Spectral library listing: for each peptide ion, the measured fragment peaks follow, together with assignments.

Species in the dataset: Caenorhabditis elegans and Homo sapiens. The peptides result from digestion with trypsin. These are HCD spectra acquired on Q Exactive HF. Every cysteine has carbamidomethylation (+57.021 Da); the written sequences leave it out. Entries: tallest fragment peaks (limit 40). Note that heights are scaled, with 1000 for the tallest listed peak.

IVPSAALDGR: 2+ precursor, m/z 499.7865
70.07 Th / 228 = Imm-P
72.08 Th / 161 = Imm-V
74.06 Th / 77
84.04 Th / 69
84.08 Th / 120
86.10 Th / 564 = Imm-L/I
101.07 Th / 147
102.06 Th / 57
102.09 Th / 167
110.07 Th / 88
120.08 Th / 160
121.03 Th / 73
121.06 Th / 56
129.10 Th / 165
130.09 Th / 114
136.08 Th / 159
138.09 Th / 46
142.12 Th / 47
143.12 Th / 103
147.11 Th / 219
157.10 Th / 55
157.13 Th / 65
171.11 Th / 51
175.12 Th / 103 = y1
185.09 Th / 57
185.17 Th / 147 = a2
187.14 Th / 1000
198.15 Th / 615
214.12 Th / 65
215.14 Th / 163
231.11 Th / 57
232.14 Th / 124 = y2
272.17 Th / 65
310.18 Th / 110
393.71 Th / 112 = y8 2+
531.29 Th / 45 = y5
602.33 Th / 82 = y6
689.36 Th / 160 = y7
783.39 Th / 176
786.41 Th / 133 = y8
P(correct): 0.99

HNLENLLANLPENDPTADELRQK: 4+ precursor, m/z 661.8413
186.09 Th / 218 = internal AN
199.11 Th / 243 = internal PT
199.18 Th / 456
200.14 Th / 165
207.11 Th / 137
227.10 Th / 310 = internal PE
227.18 Th / 325
235.11 Th / 126
244.17 Th / 315
252.11 Th / 242 = b2
341.15 Th / 170 = internal PEN
361.18 Th / 169 = b6 2+
417.73 Th / 127 = b7 2+
456.17 Th / 660 = internal PEND
494.24 Th / 138 = b4
504.91 Th / 151 = y13 3+
529.29 Th / 306 = y9 2+
544.36 Th / 138 = y4
563.33 Th / 169
608.28 Th / 657 = b5
673.40 Th / 178 = y5
693.37 Th / 123 = a6
708.35 Th / 124 = y12 2+
715.40 Th / 154
721.36 Th / 959 = b6
748.36 Th / 137 = y13-NH3 2+
756.87 Th / 1000 = y13 2+
788.43 Th / 147 = y6
832.49 Th / 144
834.45 Th / 193 = b7
859.47 Th / 122 = y7
862.47 Th / 222
905.49 Th / 180 = b8
906.48 Th / 122
933.50 Th / 181
1019.53 Th / 264 = b9
1057.56 Th / 905 = y9
1096.57 Th / 179
1286.64 Th / 126 = y11
1512.73 Th / 128 = y13
P(correct): 0.99

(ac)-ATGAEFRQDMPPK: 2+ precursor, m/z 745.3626
104.05 Th / 128 = Imm-M
110.07 Th / 205
120.08 Th / 69 = Imm-F
129.10 Th / 410 = y1-H2O
130.09 Th / 193 = y1-NH3
136.08 Th / 193
141.07 Th / 66 = internal TG-H2O
147.11 Th / 312 = y1
159.08 Th / 130 = internal TG
175.12 Th / 142
185.09 Th / 60
187.07 Th / 72
187.11 Th / 61 = a2
197.13 Th / 76
201.12 Th / 78
215.10 Th / 69 = b2
216.10 Th / 160
218.15 Th / 123
226.12 Th / 59
226.15 Th / 84 = y2-H2O
240.13 Th / 83
242.15 Th / 57
244.17 Th / 425 = y2
254.11 Th / 103 = b3-H2O
258.14 Th / 89
261.16 Th / 79
272.12 Th / 144 = b3
323.21 Th / 69 = y3-H2O
341.22 Th / 872 = y3
343.16 Th / 61 = b4
386.18 Th / 74
453.21 Th / 110
472.26 Th / 203 = y4
500.73 Th / 90 = b9-H2O 2+
547.26 Th / 72 = internal FRQD
596.27 Th / 78
736.37 Th / 67
1018.46 Th / 1000 = b9
1121.51 Th / 65 = a10
1149.50 Th / 617 = b10
P(correct): 0.99

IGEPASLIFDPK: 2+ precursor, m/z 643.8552
101.07 Th / 168
102.06 Th / 410 = Imm-E
110.07 Th / 335
120.08 Th / 748 = Imm-F
129.07 Th / 112
129.10 Th / 864 = y1-H2O
130.09 Th / 268 = y1-NH3
136.08 Th / 609
141.10 Th / 224
143.12 Th / 198 = a2
147.11 Th / 539 = y1
169.10 Th / 292
169.13 Th / 139
171.11 Th / 534 = b2
173.13 Th / 122
175.12 Th / 233
186.09 Th / 99
187.07 Th / 117
187.14 Th / 128
197.13 Th / 186
199.18 Th / 385
201.12 Th / 211
212.10 Th / 108
215.14 Th / 148
226.16 Th / 139 = y2-H2O
227.18 Th / 684
244.17 Th / 1000 = y2
256.13 Th / 108 = internal PAS
260.14 Th / 104
260.20 Th / 110
300.15 Th / 120 = b3
339.20 Th / 112
340.26 Th / 305
369.22 Th / 155
384.26 Th / 129
494.28 Th / 98 = y9 2+
619.35 Th / 123 = y5
744.40 Th / 212
890.50 Th / 98 = y8
987.56 Th / 253 = y9
P(correct): 0.99

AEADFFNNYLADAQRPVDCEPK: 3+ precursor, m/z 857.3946
201.09 Th / 1000 = b2
201.12 Th / 93
226.16 Th / 162 = y2-H2O
229.09 Th / 154 = internal NN
235.11 Th / 130 = internal DF-CO
244.17 Th / 972 = y2
262.09 Th / 127
262.12 Th / 109 = internal FN
263.10 Th / 106 = internal DF
267.15 Th / 89
272.13 Th / 163 = b3
298.10 Th / 112
334.14 Th / 140 = internal ADF
355.20 Th / 92 = y3-H2O
387.15 Th / 236 = b4
392.16 Th / 137 = internal NNY
489.20 Th / 112
506.23 Th / 92
533.24 Th / 359 = y4
534.23 Th / 106
559.29 Th / 128
600.30 Th / 193 = y10 2+
648.27 Th / 89 = y5
693.33 Th / 228 = y12 2+
749.87 Th / 227 = y13 2+
831.40 Th / 197 = y14 2+
844.39 Th / 123 = y7
888.42 Th / 258 = y15 2+
936.93 Th / 135 = y16-NH3 2+
945.45 Th / 402 = y16 2+
956.43 Th / 91
1018.98 Th / 370 = y17 2+
1092.51 Th / 183 = y18 2+
1150.02 Th / 92 = y19 2+
1192.57 Th / 98
1199.58 Th / 214 = y10
1314.61 Th / 119 = y11
1385.65 Th / 216 = y12
1498.72 Th / 147 = y13
1793.79 Th / 87
P(correct): 0.99